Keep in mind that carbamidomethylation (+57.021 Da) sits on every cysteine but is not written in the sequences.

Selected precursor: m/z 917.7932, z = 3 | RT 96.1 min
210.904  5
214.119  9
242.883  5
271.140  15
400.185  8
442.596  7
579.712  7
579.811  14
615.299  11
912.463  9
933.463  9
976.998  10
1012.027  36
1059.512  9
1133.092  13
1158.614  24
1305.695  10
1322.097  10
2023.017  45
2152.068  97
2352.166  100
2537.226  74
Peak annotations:
y8	933.46
y10 +PK	1158.61
y10^2	579.81
y11 +F	1305.70
y16^2	912.46
y18 +AQ	2023.02
y18^2	1012.03
y19 +E	2152.07
y20^2 +L	1133.09
y21 +S	2352.17
b2 +[Carbamyl]-AV	214.12
b3 +G	271.14
b4 +E	400.19
Interpretation: [Carbamyl]-AVGESLEAQQYGVAFPKGSDELREK (prob. 0.40)
Measured neutral mass: 2750.358 Da

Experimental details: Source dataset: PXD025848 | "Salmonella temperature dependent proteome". The biological material was derived from Salmonella enterica subsp. enterica serovar Typhimurium str. 14028S. Sample conditions: strain: 14028s (NCTC 12023); genotype: wild type; material: whole cell lysate; treatment: growth temperature 20 °C; medium: LB medium. Digestion protease: trypsin. Data acquired on Q Exactive.